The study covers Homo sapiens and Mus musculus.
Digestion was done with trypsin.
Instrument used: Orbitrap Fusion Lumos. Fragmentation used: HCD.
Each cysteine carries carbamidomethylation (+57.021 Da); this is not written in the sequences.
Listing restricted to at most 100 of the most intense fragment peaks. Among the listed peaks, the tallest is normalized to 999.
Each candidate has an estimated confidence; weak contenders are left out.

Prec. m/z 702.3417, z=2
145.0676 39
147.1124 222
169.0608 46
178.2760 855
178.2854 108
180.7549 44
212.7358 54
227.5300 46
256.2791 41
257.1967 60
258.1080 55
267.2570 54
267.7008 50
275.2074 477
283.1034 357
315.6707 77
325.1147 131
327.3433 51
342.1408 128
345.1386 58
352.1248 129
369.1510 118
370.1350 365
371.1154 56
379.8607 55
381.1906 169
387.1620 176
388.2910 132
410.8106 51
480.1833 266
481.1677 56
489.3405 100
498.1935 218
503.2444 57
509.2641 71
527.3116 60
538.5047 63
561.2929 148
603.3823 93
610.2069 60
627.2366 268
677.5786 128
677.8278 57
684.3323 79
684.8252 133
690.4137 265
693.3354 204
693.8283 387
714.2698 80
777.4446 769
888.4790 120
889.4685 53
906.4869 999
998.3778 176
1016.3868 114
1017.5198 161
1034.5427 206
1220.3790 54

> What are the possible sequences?
[Gln->pyro-Glu]-QGNSQESSNTIKK
Assignment confidence: near certain, 99%

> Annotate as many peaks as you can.
ion	m/z
y1 +K	147.1124
y2 +K	275.2074
y3 +I	388.2910
y4 +T	489.3405
y5 +N	603.3823
y6 +S	690.4137
y7 +S	777.4446
y8 +E	906.4869
y9 +Q	1034.5427
y10^2 +S	561.2929
b2 +[Gln->pyro-Glu]-QG	169.0608
b3 +N	283.1034
b4 +S	370.1350
b5 +Q	498.1935
b6 +E	627.2366
b7 +S	714.2698
b10 +SNT	1016.3868
y2-H2O	257.1967
y8-H2O	888.4790
y8-NH3	889.4685
y9-NH3	1017.5198
y9-NH3^2	509.2641
b4-H2O	352.1248
b5-H2O	480.1833
b5-NH3	481.1677
b6-NH3	610.2069
b10-H2O	998.3778
a4	342.1408
prec-H2O^2	693.3354
prec-NH3^2	693.8283
int QE	258.1080
int SQE	345.1386
int GNSQ	387.1620

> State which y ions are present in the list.
y1, y2, y3, y4, y5, y6, y7, y8, y9 and y10.

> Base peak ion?
m/z 906.4869: y8, the last 8 residues (ESSNTIKK), charge 1+.